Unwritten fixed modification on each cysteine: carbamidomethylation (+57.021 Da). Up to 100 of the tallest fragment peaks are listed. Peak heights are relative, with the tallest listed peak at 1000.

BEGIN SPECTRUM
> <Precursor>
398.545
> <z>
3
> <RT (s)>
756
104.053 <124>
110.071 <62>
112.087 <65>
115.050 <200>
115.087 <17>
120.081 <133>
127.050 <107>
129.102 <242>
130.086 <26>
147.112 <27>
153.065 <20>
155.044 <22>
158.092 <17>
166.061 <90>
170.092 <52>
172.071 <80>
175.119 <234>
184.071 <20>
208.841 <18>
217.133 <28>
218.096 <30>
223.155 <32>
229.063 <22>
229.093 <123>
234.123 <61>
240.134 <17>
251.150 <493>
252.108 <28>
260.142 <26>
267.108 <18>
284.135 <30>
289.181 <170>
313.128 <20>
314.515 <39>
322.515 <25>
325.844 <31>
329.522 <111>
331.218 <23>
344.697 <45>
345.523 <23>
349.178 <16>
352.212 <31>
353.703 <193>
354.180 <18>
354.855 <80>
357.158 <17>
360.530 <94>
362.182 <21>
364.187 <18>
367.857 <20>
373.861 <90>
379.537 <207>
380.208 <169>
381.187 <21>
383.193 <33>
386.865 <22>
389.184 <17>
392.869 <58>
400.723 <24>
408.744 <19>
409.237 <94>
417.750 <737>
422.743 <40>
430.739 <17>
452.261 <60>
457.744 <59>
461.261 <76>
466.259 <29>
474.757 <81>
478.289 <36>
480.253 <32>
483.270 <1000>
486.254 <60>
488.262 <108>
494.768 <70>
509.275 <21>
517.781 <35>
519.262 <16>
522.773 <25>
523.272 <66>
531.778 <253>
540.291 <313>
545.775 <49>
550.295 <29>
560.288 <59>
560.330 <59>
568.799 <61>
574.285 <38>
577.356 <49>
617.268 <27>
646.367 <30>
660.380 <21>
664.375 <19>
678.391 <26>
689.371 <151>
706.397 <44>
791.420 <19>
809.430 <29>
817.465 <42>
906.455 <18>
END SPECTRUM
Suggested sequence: GGNMKEVFRR, 0.99
Chemical formula: C50H84N18O14S
Backbone bonds with an ion: 9 of 9
Protein match: Creatine kinase M-type (CKM, P06732)
Organism: Homo sapiens
Observed mass: 1192.613 Da
Residues the ladder does not order: none
Fragment matches: 175.119: y1; 331.218: y2; 478.289: y3; 577.356: y4; 289.181: y4²⁺; 706.397: y5; 353.703: y5²⁺; 417.750: y6²⁺; 483.270: y7²⁺; 322.515: y7³⁺; 540.291: y8²⁺; 360.530: y8³⁺; 568.799: y9²⁺; 379.537: y9³⁺; 115.050: b2; 229.093: b3; 617.268: b6; 158.092: y1-NH3; 461.261: y3-NH3; 560.330: y4-NH3; 689.371: y5-NH3; 344.697: y5-H2O²⁺; 817.465: y6-NH3; 408.744: y6-H2O²⁺; 409.237: y6-NH3²⁺; 474.757: y7-NH3²⁺; 531.778: y8-NH3²⁺; 560.288: y9-NH3²⁺; 392.869: parent-NH3³⁺; 172.071: int. GN; 260.142: int. MK; 389.184: int. MKE; 104.053: imm(M); 112.087: imm(R-NH3); 120.081: imm(F)

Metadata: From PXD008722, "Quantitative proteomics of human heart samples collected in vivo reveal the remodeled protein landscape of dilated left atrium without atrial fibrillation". The origin of the sample is Homo sapiens. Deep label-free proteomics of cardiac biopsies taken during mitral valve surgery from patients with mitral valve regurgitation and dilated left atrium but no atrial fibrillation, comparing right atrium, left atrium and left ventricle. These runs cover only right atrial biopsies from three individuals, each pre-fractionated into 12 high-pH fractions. Conditions of this sample: material: right atrium biopsy; clinical group: mitral valve regurgitation; fraction: 3. Proteolysis: trypsin. Precursors were fragmented using HCD; instrument: Q Exactive.